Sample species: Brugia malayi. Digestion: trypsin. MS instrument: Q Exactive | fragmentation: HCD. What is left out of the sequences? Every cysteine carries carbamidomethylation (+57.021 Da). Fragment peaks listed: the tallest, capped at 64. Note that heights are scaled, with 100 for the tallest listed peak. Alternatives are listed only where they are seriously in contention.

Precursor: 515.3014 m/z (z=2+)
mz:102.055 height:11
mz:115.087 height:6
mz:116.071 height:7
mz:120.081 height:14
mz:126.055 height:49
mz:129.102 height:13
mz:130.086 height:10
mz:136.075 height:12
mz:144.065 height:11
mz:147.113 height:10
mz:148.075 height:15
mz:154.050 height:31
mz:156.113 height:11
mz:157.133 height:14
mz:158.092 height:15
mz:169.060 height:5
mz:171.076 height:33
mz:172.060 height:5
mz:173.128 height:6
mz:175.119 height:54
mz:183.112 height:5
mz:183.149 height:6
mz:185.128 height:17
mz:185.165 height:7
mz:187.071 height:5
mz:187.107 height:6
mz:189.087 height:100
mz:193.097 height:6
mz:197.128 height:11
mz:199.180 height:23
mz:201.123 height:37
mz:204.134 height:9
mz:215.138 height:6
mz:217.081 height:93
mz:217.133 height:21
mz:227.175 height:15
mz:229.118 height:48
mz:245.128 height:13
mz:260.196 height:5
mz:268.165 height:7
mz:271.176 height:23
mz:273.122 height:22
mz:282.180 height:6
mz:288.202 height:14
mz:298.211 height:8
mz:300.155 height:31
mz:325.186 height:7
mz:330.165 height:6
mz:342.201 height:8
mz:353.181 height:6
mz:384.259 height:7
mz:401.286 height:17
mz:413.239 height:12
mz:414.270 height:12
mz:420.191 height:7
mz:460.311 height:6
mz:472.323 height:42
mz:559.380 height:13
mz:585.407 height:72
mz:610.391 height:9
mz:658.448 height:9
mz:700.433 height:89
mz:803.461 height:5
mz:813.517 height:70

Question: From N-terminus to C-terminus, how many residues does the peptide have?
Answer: Residues: 9.

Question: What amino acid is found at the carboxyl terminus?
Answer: Arginine, written R.

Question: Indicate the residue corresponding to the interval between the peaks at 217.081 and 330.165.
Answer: Between the peaks lies a gap of 113.084, matching leucine or isoleucine (L/I), for which the residue mass is 113.084.

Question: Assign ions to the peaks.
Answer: y(1) +R at 175.12, y(2) +I at 288.20, y(3) +L at 401.29, y(4) +A at 472.32, y(5) +L at 585.41, y(6) +D at 700.43, y(7) +I at 813.52, b(2) +SE at 217.08, b(3) +I at 330.17, y(1)-NH3 at 158.09, y(2)-NH3 at 271.18, y(3)-NH3 at 384.26, a(2) at 189.09, internal LA-CO at 157.13, internal LA at 185.13, internal LI-CO at 199.18, internal ID-CO at 201.12, internal LI at 227.18, internal ID at 229.12, internal LAL at 298.21, internal DLA at 300.16, internal IDL at 342.20, internal IDLA at 413.24, E immonium at 102.06

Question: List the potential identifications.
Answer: SEIDLALIR
Estimated probability: 99%